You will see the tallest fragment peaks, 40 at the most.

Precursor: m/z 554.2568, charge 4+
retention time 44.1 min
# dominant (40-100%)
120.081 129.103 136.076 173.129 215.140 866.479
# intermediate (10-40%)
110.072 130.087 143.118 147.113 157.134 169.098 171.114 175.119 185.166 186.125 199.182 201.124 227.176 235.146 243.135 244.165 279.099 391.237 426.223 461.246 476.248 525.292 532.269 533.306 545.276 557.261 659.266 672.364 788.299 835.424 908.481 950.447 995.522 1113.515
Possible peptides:
  GKDGEGDEITVYDYFVNHR: very high, 99%
PTMs: none; Formula: C97H140N26O34; Neutral mass: 2212.998 Da
Fragment ions: immonium H 110.072; immonium F 120.081; immonium Y 136.076; b2-NH3 169.098; internal TV-CO 173.129; y1 175.119; b2 186.125; internal TV 201.124; internal IT 215.140; internal EI 243.135; internal YD 279.099; y3 426.223; y11(3+) 476.248; y4 525.292; y8(2+) 557.261; b7 659.266; y5 672.364; b8 788.299; y6 835.424; y7 950.447; y8 1113.515

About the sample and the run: Protease: trypsin. Acquired with HCD fragmentation.